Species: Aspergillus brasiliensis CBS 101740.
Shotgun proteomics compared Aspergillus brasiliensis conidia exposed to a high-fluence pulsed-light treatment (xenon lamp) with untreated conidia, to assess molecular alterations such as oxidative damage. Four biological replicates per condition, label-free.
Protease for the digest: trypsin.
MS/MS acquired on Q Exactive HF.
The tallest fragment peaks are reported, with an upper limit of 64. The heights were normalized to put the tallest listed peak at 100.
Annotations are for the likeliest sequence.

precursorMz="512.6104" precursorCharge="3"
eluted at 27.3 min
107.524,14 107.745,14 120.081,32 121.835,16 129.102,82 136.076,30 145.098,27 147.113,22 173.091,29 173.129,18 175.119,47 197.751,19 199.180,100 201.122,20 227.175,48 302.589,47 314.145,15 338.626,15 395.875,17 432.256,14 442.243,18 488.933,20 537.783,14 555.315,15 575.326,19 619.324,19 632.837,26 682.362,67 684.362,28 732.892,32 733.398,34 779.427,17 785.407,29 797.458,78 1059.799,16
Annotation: 175.12: y1 | 432.26: y3 | 575.33: y9(2+) | 632.84: y10(2+) | 682.36: y11(2+) | 732.89: y12(2+) | 488.93: y12(3+) | 173.09: b2 | 145.10: a2 | 136.08: imm Y | 733.40: y12(2+) isotope
Peptide candidates:
#1 ATVDRYVEGLKER	0.99
Modified residues: none; Theoretical neutral mass: 1534.8104 Da; Mass error: -0.6 ppm; Explained intensity: 32%; Precursor neutral mass: 1534.809 Da